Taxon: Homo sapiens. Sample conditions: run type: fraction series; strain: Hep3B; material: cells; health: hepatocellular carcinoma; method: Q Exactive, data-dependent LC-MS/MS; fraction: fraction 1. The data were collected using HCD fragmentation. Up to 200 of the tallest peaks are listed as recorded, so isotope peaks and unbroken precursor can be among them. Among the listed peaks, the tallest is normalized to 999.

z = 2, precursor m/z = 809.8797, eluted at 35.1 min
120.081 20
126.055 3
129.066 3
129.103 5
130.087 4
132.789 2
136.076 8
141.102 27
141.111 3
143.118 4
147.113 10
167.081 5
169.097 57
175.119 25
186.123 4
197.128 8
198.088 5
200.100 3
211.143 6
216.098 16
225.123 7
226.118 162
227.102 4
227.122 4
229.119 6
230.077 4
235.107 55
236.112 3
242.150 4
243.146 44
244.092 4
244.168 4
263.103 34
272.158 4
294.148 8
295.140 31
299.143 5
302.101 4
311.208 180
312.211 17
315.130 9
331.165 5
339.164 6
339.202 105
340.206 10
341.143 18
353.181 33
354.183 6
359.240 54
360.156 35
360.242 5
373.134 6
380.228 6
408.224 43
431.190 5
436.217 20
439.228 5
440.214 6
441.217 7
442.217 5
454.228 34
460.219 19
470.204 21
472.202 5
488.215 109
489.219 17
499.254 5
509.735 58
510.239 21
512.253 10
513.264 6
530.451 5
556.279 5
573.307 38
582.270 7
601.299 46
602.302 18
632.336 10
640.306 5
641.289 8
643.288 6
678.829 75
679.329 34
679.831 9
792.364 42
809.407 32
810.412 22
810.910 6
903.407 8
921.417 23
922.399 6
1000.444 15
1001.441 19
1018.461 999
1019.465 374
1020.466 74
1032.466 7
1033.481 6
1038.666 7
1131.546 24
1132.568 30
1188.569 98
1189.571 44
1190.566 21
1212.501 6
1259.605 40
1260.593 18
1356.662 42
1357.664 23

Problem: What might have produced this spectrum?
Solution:
  DFPAGIPEC(cam)GTDALR: very strong

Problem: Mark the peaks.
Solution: 175.12 (y1), 359.24 (y3), 632.34 (y6), 792.36 (y7), 921.42 (y8), 1018.46 (y9), 509.74 (y9^2+), 1131.55 (y10), 1188.57 (y11), 1259.61 (y12), 1356.66 (y13), 678.83 (y13^2+), 263.10 (b2), 360.16 (b3), 431.19 (b4), 488.22 (b5), 601.30 (b6), 903.41 (y8-H2O), 1000.44 (y9-H2O), 1001.44 (y9-NH3), 470.20 (b5-H2O), 235.11 (a2), 460.22 (a5), 573.31 (a6), 129.07 (AG internal), 141.10 (PA-CO internal), 169.10 (PA internal), 211.14 (IP internal), 226.12 (PAG internal), 227.10 (PE internal), 242.15 (AGI internal), 339.20 (PAGI internal), 120.08 (Imm-F), 227.12 (PAG internal isotope), 236.11 (a2 isotope), 340.21 (PAGI internal isotope), 360.24 (y3 isotope), 489.22 (b5 isotope), 510.24 (y9^2+ isotope), 602.30 (b6 isotope), 679.33 (y13^2+ isotope), 679.83 (y13^2+ 2nd isotope), 1019.47 (y9 isotope), 1020.47 (y9 2nd isotope), 1189.57 (y11 isotope), 1190.57 (y11 2nd isotope), 1357.66 (y13 isotope)

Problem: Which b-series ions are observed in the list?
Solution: b2, b3, b4, b5 and b6.

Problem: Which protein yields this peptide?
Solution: Valine--tRNA ligase (VARS1, P26640), residues 909 to 923.

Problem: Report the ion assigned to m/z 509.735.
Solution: The peak at m/z 509.735 is assigned to y9^2+, which represents the last 9 residues (PECGTDALR), charge 2+.

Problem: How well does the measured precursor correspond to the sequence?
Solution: Calc. m/z 809.8801, error -0.5 ppm.